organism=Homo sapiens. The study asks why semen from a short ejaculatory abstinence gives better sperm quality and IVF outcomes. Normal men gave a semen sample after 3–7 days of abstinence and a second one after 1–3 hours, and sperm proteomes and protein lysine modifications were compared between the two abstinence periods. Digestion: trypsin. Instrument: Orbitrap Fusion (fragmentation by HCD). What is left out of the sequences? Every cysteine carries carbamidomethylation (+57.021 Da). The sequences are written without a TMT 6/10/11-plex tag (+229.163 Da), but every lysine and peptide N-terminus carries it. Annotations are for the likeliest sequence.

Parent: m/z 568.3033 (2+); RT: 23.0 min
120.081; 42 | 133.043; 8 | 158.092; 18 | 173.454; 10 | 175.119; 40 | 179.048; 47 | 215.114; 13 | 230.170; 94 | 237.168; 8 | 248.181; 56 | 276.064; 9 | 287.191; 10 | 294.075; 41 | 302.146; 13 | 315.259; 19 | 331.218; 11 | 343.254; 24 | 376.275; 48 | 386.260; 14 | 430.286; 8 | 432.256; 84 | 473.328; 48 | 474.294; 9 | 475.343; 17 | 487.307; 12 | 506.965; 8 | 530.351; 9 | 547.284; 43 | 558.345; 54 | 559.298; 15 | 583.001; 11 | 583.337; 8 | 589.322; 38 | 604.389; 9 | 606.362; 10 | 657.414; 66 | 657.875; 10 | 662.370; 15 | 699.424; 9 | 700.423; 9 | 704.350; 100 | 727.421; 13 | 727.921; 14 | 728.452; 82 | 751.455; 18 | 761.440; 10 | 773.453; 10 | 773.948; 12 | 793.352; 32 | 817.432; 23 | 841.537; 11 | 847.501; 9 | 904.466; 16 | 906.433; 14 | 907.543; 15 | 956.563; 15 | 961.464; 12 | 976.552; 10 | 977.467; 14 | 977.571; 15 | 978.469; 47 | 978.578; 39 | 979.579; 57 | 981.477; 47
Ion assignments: 158.09 is y1-NH3, 175.12 is y1, 215.11 is y2-NH3, 230.17 is intact tag, 302.15 is y3-NH3, 315.26 is a1, 343.25 is b1, 432.26 is y4, 474.29 is b2, 547.28 is y5, 559.30 is prec-H2O(2+), 589.32 is b3, 704.35 is b4, 793.35 is y7, 817.43 is b5, 904.47 is b6
Best candidate: IMN[Deamidated]DLSGR
Confidence: confident
Formula: C44[13C]4H83N12[15N]O16S
Matched intensity: 35%
Bond coverage: 7 of 7
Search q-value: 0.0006
Source protein: Receptor expression-enhancing protein 6 (REEP6, Q96HR9)
Organism: Homo sapiens